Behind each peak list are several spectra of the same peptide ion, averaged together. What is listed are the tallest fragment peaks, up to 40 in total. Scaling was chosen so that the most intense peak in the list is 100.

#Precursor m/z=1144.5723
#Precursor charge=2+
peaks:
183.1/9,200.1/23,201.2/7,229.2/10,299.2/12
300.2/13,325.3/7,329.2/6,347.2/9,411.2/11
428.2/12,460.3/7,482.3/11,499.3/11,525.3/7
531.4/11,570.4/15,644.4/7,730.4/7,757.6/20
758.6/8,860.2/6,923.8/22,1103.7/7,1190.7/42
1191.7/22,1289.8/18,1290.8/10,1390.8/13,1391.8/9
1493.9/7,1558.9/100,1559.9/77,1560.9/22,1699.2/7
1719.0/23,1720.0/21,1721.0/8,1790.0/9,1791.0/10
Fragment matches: y3 = 347.2 | y4 = 460.3 | y5 = 531.4 | y6 = 644.4 | y7 = 757.6 | y10 = 1103.7 | y11 = 1190.7 | y12 = 1289.8 | y13 = 1390.8 | y15 = 1558.9 | y16 = 1719.0 | y16²⁺ = 860.2 | y17 = 1790.0 | b2 = 200.1 | b3 = 299.2 | b4 = 428.2 | b5 = 499.3 | b6 = 570.4 | b7 = 730.4 | y2-NH3 = 229.2 | y3-H2O = 329.2 | b2-NH3 = 183.1 | b4-NH3 = 411.2 | b5-NH3 = 482.3 | y7 M+1 = 758.6 | y11 M+1 = 1191.7 | y12 M+1 = 1290.8 | y13 M+1 = 1391.8 | y15 M+1 = 1559.9 | y16 M+1 = 1720.0 | y17 M+1 = 1791.0
Possible sequences:
1) AQVEAAC(+57.02)PATVSC(+57.02)ADILALTAR (99%)
Molecular formula: C95H162N28O33S2
Monoisotopic mass: 2287.1301 Da
Backbone bonds with an ion: 15 of 21
Order not shown by the fragments: A1-Q2, P8-A9, C13-D15, T20-R22

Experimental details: Organism(s): Zea mays. MS/MS fragmentation: HCD. Expect fragment mass errors of up to 0.5 m/z.